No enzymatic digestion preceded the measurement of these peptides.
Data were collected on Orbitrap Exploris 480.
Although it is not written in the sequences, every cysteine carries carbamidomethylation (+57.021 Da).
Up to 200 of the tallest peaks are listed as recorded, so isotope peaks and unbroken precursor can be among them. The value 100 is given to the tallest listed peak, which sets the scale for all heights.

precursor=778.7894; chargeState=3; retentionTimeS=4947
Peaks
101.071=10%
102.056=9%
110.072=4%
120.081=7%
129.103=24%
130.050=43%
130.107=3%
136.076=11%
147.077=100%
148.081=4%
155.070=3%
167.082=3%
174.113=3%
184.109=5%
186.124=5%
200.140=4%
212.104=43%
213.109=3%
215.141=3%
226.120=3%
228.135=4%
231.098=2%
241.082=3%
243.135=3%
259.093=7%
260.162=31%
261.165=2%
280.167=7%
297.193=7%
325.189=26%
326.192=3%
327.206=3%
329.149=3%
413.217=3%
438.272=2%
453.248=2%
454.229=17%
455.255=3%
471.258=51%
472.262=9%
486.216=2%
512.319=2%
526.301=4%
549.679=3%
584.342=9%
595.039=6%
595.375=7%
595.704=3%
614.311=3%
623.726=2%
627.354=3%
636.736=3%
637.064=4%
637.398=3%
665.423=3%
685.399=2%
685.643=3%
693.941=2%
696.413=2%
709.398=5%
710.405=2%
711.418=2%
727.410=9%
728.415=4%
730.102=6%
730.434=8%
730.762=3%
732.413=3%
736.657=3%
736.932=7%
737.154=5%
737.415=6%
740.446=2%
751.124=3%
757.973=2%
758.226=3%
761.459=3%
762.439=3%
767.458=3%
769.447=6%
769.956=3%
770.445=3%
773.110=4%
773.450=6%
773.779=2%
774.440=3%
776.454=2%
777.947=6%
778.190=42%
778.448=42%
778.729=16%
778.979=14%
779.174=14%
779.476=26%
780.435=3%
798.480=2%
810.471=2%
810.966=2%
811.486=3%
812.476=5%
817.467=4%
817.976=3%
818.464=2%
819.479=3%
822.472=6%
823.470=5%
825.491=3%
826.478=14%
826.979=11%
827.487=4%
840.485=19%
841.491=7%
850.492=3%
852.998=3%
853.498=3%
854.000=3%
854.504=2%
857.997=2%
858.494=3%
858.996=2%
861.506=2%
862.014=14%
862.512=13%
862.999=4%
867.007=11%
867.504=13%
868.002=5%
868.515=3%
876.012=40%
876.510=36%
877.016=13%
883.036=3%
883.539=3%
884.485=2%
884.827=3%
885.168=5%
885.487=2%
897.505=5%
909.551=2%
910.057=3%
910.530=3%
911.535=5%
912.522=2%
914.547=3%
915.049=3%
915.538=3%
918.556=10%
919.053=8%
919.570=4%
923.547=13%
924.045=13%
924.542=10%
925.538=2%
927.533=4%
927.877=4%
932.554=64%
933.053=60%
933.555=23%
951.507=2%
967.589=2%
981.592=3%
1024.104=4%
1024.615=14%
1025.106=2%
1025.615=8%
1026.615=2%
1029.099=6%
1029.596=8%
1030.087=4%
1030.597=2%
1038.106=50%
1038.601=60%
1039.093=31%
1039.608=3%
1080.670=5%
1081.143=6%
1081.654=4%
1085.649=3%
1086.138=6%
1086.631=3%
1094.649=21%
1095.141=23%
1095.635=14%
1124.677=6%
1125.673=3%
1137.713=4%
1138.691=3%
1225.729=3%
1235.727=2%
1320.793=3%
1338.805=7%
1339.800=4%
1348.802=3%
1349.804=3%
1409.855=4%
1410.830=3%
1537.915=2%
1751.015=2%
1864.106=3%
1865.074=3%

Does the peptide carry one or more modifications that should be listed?
No, none.

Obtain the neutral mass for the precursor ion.
Applying (m/z − 1.00728) × 3 yields 2333.346 Da.

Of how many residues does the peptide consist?
22 residues in total.

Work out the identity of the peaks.
y1 +Q (147.08); y2 +I (260.16); y4 +PN (471.26); y5 +L (584.34); y7 +GV (740.45); b2 +EE (259.09); b4 +LN (486.22); b5 +K (614.31); b6 +L (727.41); b7 +L (840.49); b8 +G (897.51); b10 +KV (1124.68); b11 +T (1225.73); b12 +I (1338.81); b13 +A (1409.86); b14 +Q (1537.92); b14++ (769.45); b16++ +GG (826.48); b17 +V (1751.02); b17++ (876.01); b18 +L (1864.11); b18++ (932.55); b20++ +PN (1038.11); b21++ +I (1094.65); y1-NH3 (130.05); y2-NH3 (243.14); y4-H2O (453.25); y4-NH3 (454.23); y8-NH3 (780.44); b2-H2O (241.08); b6-H2O (709.40); b7-H2O (822.47); b12-H2O (1320.79); b13-H2O++ (696.41); b16-H2O++ (817.47); b17-H2O++ (867.01); b17-NH3++ (867.50); b18-H2O++ (923.55); b20-H2O++ (1029.10); b20-NH3++ (1029.60); b21-H2O++ (1085.65); b21-NH3++ (1086.14); a1 (102.06); a2 (231.10); parent-NH3+++ (773.11); int. PN-CO (184.11); int. GK (186.12); int. LN-CO (200.14); int. PN (212.10); int. TI (215.14); int. LN (228.14); int. LPN (325.19); int. GGVL (327.21); int. LPNI (438.27); imm(Q) (101.07); y1 isotope (148.08); int. PN isotope (213.11); y2 isotope (261.17); int. LPN isotope (326.19); y4 isotope (472.26); b6-H2O isotope (710.41); b6 isotope (728.42); parent-NH3+++ isotope (773.45); parent-NH3+++ 2nd isotope (773.78); b7-H2O isotope (823.47); b16++ isotope (826.98); b16++ 2nd isotope (827.49); b7 isotope (841.49); b17-NH3++ isotope (868.00); b17++ isotope (876.51); b17++ 2nd isotope (877.02); b18-H2O++ isotope (924.05); b18-H2O++ 2nd isotope (924.54); b18++ isotope (933.05); b18++ 2nd isotope (933.56); b20++ isotope (1038.60); b21-NH3++ isotope (1086.63); b21++ isotope (1095.14); b21++ 2nd isotope (1095.64); b10 isotope (1125.67); b12 isotope (1339.80)

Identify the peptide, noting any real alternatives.
1. EELNKLLGKVTIAQGGVLPNIQ | 99%

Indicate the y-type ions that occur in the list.
y1, y2, y4, y5 and y7.